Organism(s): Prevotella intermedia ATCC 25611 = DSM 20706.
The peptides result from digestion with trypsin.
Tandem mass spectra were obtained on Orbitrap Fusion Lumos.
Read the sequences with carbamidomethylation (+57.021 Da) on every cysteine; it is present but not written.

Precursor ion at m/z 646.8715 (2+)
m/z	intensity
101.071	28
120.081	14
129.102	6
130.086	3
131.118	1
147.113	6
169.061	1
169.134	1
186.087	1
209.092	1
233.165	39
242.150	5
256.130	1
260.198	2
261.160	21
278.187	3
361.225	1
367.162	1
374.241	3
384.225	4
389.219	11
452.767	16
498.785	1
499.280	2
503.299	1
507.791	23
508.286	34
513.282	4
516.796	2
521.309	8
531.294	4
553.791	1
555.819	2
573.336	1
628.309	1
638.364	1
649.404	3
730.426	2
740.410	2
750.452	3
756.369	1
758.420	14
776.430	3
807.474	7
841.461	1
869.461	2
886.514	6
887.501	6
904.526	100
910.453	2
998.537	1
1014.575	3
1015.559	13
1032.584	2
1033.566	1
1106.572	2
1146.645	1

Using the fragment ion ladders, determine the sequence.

The 2+ precursor ion, m/z 646.8715, has neutral mass 1291.728 Da.

y series read C-terminus first; origin at water plus a proton (19.018):
y1 147.113: +128.095 = K
y2 260.198: +113.085 = L/I
y3 374.241: +114.043 = N
y4 521.309: +147.068 = F
y5 649.404: +128.095 = K
y6 750.452: +101.048 = T
y7 807.474: +57.022 = G
y8 904.526: +97.052 = P
y9 1032.584: +128.058 = Q
Remainder from the last y ion to MH+: 260.15 = possibly F + L/I

The b ions, taken from the N-terminus, build up from a proton (1.007):
b2 261.160: +260.153 = possibly F + L/I
b3 389.219: +128.059 = Q

From these steps alone: [260.153]QPGTKFNLK. Each L may be isoleucine.

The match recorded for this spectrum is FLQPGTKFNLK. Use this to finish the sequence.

FL weighs 260.152, for the gap of 260.153.
Calculated mass 1291.729 Da; observed 1291.728 Da.

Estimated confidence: secure
Marked peaks: immonium Q = 101.07, immonium F = 120.08, y_1-H2O = 129.10, y_1-NH3 = 130.09, y_1 = 147.11, a_2 = 233.17, int(LQ) = 242.15, int(PGT) = 256.13, y_2 = 260.20, b_2 = 261.16, a_3 = 361.23, y_3 = 374.24, int(PGTK) = 384.23, b_3 = 389.22, y_8++ = 452.77, y_4-H2O = 503.30, y_9-H2O++ = 507.79, y_9-NH3++ = 508.29, y_9++ = 516.80, y_4 = 521.31, int(PGTKF) = 531.29, y_10++ = 573.34, parent-NH3++ = 638.36, y_5 = 649.40, y_6 = 750.45, y_7 = 807.47, y_8-H2O = 886.51, y_8-NH3 = 887.50, y_8 = 904.53, y_9-H2O = 1014.58, y_9-NH3 = 1015.56, y_9 = 1032.58